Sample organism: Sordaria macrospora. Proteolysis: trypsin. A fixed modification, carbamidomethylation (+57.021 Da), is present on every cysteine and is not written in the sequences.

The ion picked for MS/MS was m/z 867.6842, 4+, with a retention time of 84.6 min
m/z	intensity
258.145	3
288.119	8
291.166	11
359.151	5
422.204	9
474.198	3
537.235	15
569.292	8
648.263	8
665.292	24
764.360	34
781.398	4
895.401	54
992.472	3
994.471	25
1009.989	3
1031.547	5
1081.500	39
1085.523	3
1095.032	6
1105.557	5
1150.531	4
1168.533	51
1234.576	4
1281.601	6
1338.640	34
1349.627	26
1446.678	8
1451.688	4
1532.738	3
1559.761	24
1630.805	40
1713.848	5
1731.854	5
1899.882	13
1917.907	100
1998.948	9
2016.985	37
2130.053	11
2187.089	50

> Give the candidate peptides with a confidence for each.
KNENKYSQIEDPLATADVLGISSVMVQDMSGK
ID confidence: 0.99
Could also be: -

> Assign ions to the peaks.
258.15 → internal GIS
288.12 → internal TAD
291.17 → y(3)
422.20 → y(4)
474.20 → internal MVQD
537.24 → y(5)
569.29 → internal PLATAD
648.26 → y(6)-NH3
665.29 → y(6)
764.36 → y(7)
895.40 → y(8)
992.47 → b(8)
994.47 → y(9)
1081.50 → y(10)
1085.52 → b(20)-NH3(2+)
1105.56 → b(9)
1150.53 → y(11)-H2O
1168.53 → y(11)
1281.60 → y(12)
1338.64 → y(13)
1349.63 → b(11)
1446.68 → b(12)
1559.76 → b(13)
1630.81 → b(14)
1713.85 → b(15)-H2O
1731.85 → b(15)
1899.88 → b(17)-H2O
1917.91 → b(17)
1998.95 → b(18)-H2O
2016.99 → b(18)
2130.05 → b(19)
2187.09 → b(20)

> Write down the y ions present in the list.
y3, y4, y5, y6, y7, y8, y9, y10, y11, y12 and y13.

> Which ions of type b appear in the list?
b8, b9, b11, b12, b13, b14, b15, b17, b18, b19 and b20.

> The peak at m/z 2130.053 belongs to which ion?
The ion b(19) accounts for m/z 2130.053: the first 19 residues (KNENKYSQIEDPLATADVL), charge 1+.